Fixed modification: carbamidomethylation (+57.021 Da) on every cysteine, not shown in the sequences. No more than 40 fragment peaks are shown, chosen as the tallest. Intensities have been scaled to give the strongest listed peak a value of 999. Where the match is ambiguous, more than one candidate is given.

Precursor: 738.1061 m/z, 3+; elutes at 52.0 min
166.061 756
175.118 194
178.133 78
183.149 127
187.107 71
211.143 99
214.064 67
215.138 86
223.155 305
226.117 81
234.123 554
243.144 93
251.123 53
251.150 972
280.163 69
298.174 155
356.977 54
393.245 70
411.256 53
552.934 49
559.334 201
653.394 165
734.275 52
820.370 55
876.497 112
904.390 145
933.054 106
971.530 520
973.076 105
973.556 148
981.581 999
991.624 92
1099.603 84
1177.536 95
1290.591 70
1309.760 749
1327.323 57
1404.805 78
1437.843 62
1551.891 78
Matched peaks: 175.118 is y1; 559.334 is y4; 971.530 is y8; 1309.760 is y11; 1437.843 is y12; 1551.891 is y13; 933.054 is y16(2+); 981.581 is y17(2+); 251.150 is b2; 973.076 is y17-NH3(2+); 223.155 is a2; 183.149 is internal PL-CO; 211.143 is internal PL; 243.144 is internal NK; 280.163 is internal PLS-H2O; 298.174 is internal PLS; 411.256 is internal PLSI; 653.394 is internal PLSINK
Suggested sequence: IHPLSINKPLKPLSDWVVR
ID confidence: 0.99
Also possible: none
Formula: C104H170N28O25
Monoisotopic mass: 2211.2892 Da
Error: +3.3 ppm
Matched intensity: 63%
Backbone bonds with an ion: 8 of 18
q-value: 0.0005
From protein: Phosphatidylserine decarboxylase (ASPBRDRAFT_49221, A0A1L9U396)
Taxon: Aspergillus brasiliensis
Order not shown by the fragments: I1-H2, L4-I6, P9-K11, P12-D15, W16-V18

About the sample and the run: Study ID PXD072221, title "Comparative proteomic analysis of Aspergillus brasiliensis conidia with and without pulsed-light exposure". Species sampled: Aspergillus brasiliensis CBS 101740. Experimental condition: strain: CBS 101740; material: conidia; treatment: untreated control; dose: 0 J/cm2. Proteins were cut into peptides with trypsin. Instrument | Q Exactive HF.